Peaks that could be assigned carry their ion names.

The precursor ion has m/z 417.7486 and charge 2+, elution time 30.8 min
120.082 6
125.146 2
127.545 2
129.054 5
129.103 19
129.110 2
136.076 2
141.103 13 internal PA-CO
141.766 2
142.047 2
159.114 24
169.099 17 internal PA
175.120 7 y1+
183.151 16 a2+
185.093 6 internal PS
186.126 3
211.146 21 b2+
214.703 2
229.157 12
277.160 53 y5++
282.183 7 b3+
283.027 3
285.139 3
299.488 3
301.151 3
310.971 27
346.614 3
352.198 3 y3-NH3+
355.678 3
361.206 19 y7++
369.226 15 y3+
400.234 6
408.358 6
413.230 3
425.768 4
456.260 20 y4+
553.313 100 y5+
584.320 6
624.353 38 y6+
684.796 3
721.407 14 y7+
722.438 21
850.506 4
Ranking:
1. LPAPSPPR, probability 0.99
PTMs: none
Molecular formula: C38H63N11O10
Monoisotopic mass: 833.4759 Da
Precursor mass error: +8.0 ppm
Intensity explained: 66%
Bond coverage: 6 of 7
Residues whose order the peaks leave open: none

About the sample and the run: Organism of origin: Homo sapiens. The fragmentation method was HCD.